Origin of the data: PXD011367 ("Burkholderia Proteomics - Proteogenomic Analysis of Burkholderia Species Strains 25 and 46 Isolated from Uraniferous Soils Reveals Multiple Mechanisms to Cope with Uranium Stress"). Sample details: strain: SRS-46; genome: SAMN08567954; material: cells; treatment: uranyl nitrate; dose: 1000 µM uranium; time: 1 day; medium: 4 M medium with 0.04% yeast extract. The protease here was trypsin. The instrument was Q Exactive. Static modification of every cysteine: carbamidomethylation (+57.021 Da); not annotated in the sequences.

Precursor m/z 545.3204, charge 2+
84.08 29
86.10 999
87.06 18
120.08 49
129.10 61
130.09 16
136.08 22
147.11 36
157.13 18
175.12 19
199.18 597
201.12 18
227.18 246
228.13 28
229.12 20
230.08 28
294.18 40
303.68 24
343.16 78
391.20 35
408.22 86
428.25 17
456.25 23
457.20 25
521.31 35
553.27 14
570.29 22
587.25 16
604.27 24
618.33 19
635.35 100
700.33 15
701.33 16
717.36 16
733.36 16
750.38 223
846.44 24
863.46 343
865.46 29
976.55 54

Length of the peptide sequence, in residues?
Residue count: 9.

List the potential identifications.
LLIDNLNFK
Conf.: 99%

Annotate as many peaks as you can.
84.08: imm K-NH3
86.10: imm L/I
87.06: imm N
120.08: imm F
129.10: y1-H2O
130.09: y1-NH3
147.11: y1
199.18: a2
201.12: internal ID-CO
227.18: b2
228.13: internal NL
229.12: internal ID
230.08: internal DN
294.18: y2
343.16: internal IDN
391.20: y3-NH3
408.22: y3
456.25: internal LIDN
521.31: y4
618.33: y5-NH3
635.35: y5
733.36: y6-NH3
750.38: y6
846.44: y7-NH3
863.46: y7
976.55: y8

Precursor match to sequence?
The expected m/z is 545.3188, making the error +3.0 ppm.

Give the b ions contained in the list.
b2.

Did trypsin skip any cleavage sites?
None.

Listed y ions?
y1, y2, y3, y4, y5, y6, y7 and y8.